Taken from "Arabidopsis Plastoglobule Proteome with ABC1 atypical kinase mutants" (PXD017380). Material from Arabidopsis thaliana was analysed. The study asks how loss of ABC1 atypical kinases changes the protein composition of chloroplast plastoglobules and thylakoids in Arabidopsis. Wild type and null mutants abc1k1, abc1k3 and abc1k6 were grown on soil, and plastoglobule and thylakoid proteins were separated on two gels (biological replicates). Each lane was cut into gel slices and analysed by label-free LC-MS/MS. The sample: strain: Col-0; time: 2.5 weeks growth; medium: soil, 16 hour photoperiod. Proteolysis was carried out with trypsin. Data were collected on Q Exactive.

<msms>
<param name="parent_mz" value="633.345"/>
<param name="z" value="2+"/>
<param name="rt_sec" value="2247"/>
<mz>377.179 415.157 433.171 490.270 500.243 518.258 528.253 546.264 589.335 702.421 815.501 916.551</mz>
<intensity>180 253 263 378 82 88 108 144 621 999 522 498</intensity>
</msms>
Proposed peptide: EGYTLLVLSDR (99%)
Formula: C56H92N14O19
Calculated mass: 1264.6663 Da
Bond coverage: 6 of 10
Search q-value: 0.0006
Stretches of unproven order: E1-Y3, S9-R11
Peak annotations: y3 (377.179), b4-H2O (433.171), y4 (490.270), b5-H2O (546.264), y5 (589.335), y6 (702.421), y7 (815.501), y8 (916.551)